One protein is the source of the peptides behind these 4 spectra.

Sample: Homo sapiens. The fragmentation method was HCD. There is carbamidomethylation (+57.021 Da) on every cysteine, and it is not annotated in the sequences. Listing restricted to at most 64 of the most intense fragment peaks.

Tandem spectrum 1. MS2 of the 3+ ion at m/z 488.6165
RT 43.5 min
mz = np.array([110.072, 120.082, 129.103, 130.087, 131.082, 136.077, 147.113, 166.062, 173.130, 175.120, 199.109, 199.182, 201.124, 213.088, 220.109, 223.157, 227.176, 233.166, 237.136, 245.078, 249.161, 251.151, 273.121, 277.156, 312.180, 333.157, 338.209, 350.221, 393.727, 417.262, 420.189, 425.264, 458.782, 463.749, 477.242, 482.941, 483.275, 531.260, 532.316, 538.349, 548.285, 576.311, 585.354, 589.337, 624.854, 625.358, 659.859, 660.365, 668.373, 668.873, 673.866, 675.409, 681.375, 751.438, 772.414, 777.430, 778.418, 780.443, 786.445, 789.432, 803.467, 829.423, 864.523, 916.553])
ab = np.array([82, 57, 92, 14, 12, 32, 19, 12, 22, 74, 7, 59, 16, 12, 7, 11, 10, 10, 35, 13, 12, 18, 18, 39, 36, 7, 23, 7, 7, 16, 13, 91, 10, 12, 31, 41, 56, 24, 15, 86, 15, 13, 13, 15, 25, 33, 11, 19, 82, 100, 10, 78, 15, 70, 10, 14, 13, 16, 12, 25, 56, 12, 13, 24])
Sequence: KSANFLQHLLHR (almost certain)
Identified fragments: 668.873 is y11++ 13C, 425.264 is y3+, 538.349 is y4+, 110.072 is imm. H, 668.373 is y11++, 675.409 is y5+, 175.120 is y1+, 199.182 is int(LL-CO), 120.082 is imm. F, 803.467 is y6+, 483.275 is precursor-NH3+++ 13C, 482.941 is precursor-NH3+++, 312.180 is y2+, 625.358 is y10++ 13C, 624.854 is y10++, 789.432 is b7+, 531.260 is b5-NH3+, 916.553 is y7+, 338.209 is y5++, 273.121 is int(SAN), 251.151 is int(HL), 589.337 is y9++, 548.285 is b5+, 532.316 is y8++, 420.189 is int(SANF), 786.445 is y6-NH3+, 463.749 is b8++, 223.157 is int(HL-CO), 659.859 is y11-NH3++, 227.176 is int(LL), 458.782 is y7++, 199.109 is b2-NH3+, 333.157 is int(ANF), 393.727 is y6-NH3++

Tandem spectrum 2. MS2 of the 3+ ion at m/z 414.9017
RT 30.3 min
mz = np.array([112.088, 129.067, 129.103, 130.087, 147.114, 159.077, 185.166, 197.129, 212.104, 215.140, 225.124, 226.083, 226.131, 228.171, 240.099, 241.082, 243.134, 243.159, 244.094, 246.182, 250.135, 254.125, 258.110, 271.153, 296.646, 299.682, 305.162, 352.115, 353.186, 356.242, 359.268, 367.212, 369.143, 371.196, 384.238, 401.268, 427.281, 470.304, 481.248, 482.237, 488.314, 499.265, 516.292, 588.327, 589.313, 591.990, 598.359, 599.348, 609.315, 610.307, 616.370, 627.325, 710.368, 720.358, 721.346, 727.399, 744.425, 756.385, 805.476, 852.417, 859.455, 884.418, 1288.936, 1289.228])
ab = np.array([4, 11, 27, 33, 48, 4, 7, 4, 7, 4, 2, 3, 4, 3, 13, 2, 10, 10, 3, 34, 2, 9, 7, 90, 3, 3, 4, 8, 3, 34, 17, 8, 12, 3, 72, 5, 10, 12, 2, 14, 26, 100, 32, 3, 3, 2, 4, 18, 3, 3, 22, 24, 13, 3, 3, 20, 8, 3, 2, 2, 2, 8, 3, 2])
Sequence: RNLDQQELVK (almost certain)
Identified fragments: 499.265 is b4+, 271.153 is b2+, 384.238 is b3+, 147.114 is y1+, 356.242 is a3+, 246.182 is y2+, 130.087 is y1-NH3+, 129.103 is y1-H2O+, 488.314 is y4+, 627.325 is b5+, 616.370 is y5+, 727.399 is y6-NH3+, 599.348 is y5-NH3+, 359.268 is y3+, 482.237 is b4-NH3+, 240.099 is int(QE-H2O), 470.304 is y4-H2O+, 243.159 is a2+, 243.134 is int(EL), 254.125 is b2-NH3+, 367.212 is b3-NH3+, 744.425 is y6+, 258.110 is int(QE), 305.162 is b5-H2O++, 598.359 is y5-H2O+, 215.140 is int(EL-CO), 112.088 is imm. R-NH3, 244.094 is int(DQ), 371.196 is int(QEL), 228.171 is y2-H2O+, 353.186 is int(QEL-H2O), 609.315 is b5-H2O+, 299.682 is y5-H2O++, 859.455 is y7+, 225.124 is int(EL-H2O), 250.135 is b4++

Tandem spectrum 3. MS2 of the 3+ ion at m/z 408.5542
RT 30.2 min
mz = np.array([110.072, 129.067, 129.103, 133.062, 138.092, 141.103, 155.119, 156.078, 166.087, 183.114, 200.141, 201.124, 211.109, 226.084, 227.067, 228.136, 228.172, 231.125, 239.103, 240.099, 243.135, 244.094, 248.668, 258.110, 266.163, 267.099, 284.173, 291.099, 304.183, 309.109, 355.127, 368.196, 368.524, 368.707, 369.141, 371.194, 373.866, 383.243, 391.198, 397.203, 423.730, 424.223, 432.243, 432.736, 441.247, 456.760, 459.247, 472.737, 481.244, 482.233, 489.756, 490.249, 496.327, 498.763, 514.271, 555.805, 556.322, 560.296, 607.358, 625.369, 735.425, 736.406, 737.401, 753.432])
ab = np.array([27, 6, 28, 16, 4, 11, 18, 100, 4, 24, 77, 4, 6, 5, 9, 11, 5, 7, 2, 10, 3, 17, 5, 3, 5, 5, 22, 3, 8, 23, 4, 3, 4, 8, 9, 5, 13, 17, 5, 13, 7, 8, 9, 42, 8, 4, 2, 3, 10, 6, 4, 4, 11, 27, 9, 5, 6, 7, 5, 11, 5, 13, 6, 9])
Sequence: NLDQQELVKH (almost certain)
Identified fragments: 156.078 is y1+, 200.141 is a2+, 432.736 is y7-NH3++, 498.763 is y8++, 110.072 is imm. H, 284.173 is y2+, 244.094 is int(DQ), 383.243 is y3+, 736.406 is y6-NH3+, 496.327 is y4+, 228.136 is b2+, 625.369 is y5+, 240.099 is int(QE-H2O), 432.243 is y7-H2O++, 753.432 is y6+, 304.183 is y5-H2O++, 368.707 is y6-NH3++, 441.247 is y7++, 211.109 is b2-NH3+, 228.172 is int(VK), 248.668 is y4++, 371.194 is int(QEL), 607.358 is y5-H2O+, 735.425 is y6-H2O+, 266.163 is y2-H2O+, 490.249 is y8-NH3++, 489.756 is y8-H2O++, 243.135 is int(EL), 258.110 is int(QE)

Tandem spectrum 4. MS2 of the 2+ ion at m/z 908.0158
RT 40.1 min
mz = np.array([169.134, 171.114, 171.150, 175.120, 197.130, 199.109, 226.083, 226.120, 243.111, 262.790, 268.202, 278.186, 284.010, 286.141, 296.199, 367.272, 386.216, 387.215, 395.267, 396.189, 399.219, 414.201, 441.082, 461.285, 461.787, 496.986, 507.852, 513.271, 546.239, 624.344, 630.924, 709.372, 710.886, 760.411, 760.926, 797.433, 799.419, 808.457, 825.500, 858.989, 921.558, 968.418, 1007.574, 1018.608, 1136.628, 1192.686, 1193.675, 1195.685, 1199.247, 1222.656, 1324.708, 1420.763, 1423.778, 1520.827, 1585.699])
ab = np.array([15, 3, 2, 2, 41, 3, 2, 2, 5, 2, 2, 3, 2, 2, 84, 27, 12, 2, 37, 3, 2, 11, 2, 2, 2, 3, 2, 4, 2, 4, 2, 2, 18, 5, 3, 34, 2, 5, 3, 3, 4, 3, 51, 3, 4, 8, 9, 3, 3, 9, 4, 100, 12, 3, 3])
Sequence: VPVVPTSQPIPSNIPNR (almost certain)
Identified fragments: 1420.763 is y13+, 296.199 is b3+, 1007.574 is y9+, 197.130 is b2+, 395.267 is b4+, 797.433 is y7+, 367.272 is a4+, 710.886 is y13++, 169.134 is a2+, 386.216 is y3+, 414.201 is int(PTSQ), 1222.656 is y11+, 808.457 is b8+, 760.411 is y14++, 1018.608 is b10+, 171.114 is int(PT-CO), 278.186 is b3-H2O+, 199.109 is int(PT), 268.202 is a3+, 286.141 is int(PTS), 226.120 is int(QP), 175.120 is y1+

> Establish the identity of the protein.
E3 ubiquitin-protein ligase RNF166 (RNF166, Q96A37).

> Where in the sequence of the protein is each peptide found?
VPVVPTSQPIPSNIPNR (131-147), RNLDQQELVK (158-167), NLDQQELVKH (159-168), KSANFLQHLLHR (196-207).

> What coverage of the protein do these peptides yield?
17% of the protein: 40 of 237 residues.